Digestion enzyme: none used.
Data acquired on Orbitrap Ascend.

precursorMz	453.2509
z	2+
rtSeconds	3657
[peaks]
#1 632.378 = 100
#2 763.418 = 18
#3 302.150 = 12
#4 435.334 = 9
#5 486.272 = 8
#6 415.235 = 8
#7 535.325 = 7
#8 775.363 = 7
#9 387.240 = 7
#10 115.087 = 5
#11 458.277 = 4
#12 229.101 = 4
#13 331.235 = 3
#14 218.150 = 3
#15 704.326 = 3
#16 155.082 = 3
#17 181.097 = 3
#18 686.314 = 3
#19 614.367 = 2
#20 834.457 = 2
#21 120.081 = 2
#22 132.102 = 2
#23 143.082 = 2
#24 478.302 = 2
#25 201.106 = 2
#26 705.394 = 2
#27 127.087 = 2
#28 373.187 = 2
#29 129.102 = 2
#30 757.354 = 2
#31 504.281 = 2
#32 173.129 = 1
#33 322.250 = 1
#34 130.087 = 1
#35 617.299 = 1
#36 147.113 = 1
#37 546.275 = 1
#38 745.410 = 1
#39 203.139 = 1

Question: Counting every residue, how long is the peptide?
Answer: It contains 9 residues.

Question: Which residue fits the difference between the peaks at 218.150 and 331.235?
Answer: Observed 113.085, residue mass 113.084, matched to leucine or isoleucine (L/I).

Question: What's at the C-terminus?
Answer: It is lysine (K).

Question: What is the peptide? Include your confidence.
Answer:
- AAMPGFIAK (prob. 99%)

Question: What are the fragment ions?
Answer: y1 at 147.113, y2 at 218.150, y3 at 331.235, y4 at 478.302, y5 at 535.325, y6 at 632.378, y7 at 763.418, y8 at 834.457, b2 at 143.082, y1-H2O at 129.102, y1-NH3 at 130.087, a2 at 115.087, PG-CO internal at 127.087, PG internal at 155.082, MP-CO internal at 201.106, MP internal at 229.101, PGF internal at 302.150, PGFI internal at 415.235, PGFIA internal at 486.272, F immonium at 120.081

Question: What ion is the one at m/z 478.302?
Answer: m/z 478.302 = y4; the last 4 residues (FIAK), charge 1+.

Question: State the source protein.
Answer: DNA polymerase kappa (POLK, Q9UBT6), residues 150 to 158.

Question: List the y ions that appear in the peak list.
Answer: y1, y2, y3, y4, y5, y6, y7 and y8.

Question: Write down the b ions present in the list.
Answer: b2.